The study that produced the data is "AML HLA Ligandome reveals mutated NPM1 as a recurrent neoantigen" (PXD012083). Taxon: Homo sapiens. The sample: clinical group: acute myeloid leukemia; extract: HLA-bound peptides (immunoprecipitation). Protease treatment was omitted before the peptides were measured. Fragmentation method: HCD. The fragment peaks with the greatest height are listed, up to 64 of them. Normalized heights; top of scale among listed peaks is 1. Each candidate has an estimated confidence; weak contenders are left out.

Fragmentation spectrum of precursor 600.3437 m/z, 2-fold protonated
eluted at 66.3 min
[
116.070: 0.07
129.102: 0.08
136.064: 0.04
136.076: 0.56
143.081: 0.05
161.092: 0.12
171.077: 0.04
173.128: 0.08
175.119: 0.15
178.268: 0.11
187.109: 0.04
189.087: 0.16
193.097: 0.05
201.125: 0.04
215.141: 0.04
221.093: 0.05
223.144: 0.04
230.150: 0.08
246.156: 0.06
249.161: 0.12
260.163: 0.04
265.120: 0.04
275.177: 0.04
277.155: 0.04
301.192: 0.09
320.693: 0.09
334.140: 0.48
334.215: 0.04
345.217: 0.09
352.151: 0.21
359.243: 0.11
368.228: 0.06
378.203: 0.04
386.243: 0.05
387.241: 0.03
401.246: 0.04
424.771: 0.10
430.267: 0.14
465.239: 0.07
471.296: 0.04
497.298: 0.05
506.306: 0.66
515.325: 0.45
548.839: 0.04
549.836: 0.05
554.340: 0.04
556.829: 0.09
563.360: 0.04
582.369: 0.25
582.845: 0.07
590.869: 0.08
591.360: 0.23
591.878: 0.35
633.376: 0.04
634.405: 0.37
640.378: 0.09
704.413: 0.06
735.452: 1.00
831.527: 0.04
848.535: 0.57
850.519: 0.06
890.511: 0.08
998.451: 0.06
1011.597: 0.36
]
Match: STYLTKFIAR
Reliability: high
Modifications: none
Elemental formula: C56H90N14O15
Calculated mass: 1198.6710 Da
Precursor mass error: +1.5 ppm
Species: Homo sapiens
Precursor neutral mass: 1198.673 Da
Assignments: Imm-Y = 136.076 | a2 = 161.092 | b2-18 = 171.077 | y1 = 175.119 | b2 = 189.087 | int(LT) = 215.141 | int(TK) = 230.150 | y2 = 246.156 | int(YL-28) = 249.161 | int(TY) = 265.120 | int(YL) = 277.155 | b3-18 = 334.140 | b3 = 352.151 | y3 = 359.243 | y6(2+) = 368.228 | int(TYL) = 378.203 | y7(2+) = 424.771 | b4 = 465.239 | y8-18(2+) = 497.298 | y4 = 506.306 | y9(2+) = 556.829 | y5 = 634.405 | y6 = 735.452 | y7 = 848.535 | y8 = 1011.597